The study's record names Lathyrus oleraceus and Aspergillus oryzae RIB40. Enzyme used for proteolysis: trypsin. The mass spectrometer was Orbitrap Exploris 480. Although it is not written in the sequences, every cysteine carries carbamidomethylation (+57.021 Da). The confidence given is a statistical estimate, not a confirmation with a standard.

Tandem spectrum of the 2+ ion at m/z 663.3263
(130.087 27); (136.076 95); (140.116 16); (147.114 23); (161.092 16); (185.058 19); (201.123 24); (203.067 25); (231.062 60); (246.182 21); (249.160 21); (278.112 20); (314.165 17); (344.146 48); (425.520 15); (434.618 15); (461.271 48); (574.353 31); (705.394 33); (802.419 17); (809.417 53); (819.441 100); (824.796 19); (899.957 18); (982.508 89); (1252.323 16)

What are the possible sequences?
DDLYNMINTVK (99%)

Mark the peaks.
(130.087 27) y1-NH3+; (136.076 95) Imm-Y; (140.116 16) ?; (147.114 23) y1+; (161.092 16) ?; (185.058 19) ?; (201.123 24) int. TV; (203.067 25) a2+; (231.062 60) b2+; (246.182 21) y2+; (249.160 21) ?; (278.112 20) int. YN; (314.165 17) ?; (344.146 48) b3+; (425.520 15) ?; (434.618 15) ?; (461.271 48) y4+; (574.353 31) y5+; (705.394 33) y6+; (802.419 17) y7-NH3+; (809.417 53) ?; (819.441 100) y7+; (824.796 19) ?; (899.957 18) ?; (982.508 89) y8+; (1252.323 16) ?